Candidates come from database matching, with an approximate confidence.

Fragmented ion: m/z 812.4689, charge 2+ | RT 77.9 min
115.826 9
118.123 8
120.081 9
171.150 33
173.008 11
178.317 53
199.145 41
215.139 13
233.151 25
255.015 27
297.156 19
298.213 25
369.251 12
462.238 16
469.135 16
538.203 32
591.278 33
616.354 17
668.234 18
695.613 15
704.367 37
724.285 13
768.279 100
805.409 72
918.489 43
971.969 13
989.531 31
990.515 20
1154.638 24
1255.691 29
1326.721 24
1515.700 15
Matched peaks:
233.151,y2
1154.638,y11
1255.691,y12
1326.721,y13
199.145,b2
298.213,b3
369.251,b4
215.139,y2-H2O
171.150,a2
Call: VVVATSSSLLHTPVTL
Probability: 0.90
Competing matches: -
Mods: none
Elemental formula: C73H126N18O23
Matched intensity: 27%
Bond coverage: 5 of 15
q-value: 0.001
Measured neutral mass: 1622.923 Da
Specificity: one end was not made by the enzyme
Stretches of unproven order: S6-V14, T15-L16

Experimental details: Species listed for the study: Yarrowia lipolytica and Rhodotorula toruloides. Sample details: strain: IFO0880; material: cells; method: label-free data-dependent acquisition, Orbitrap Fusion Lumos. The proteins were cleaved with trypsin. Peptide fragmentation: HCD.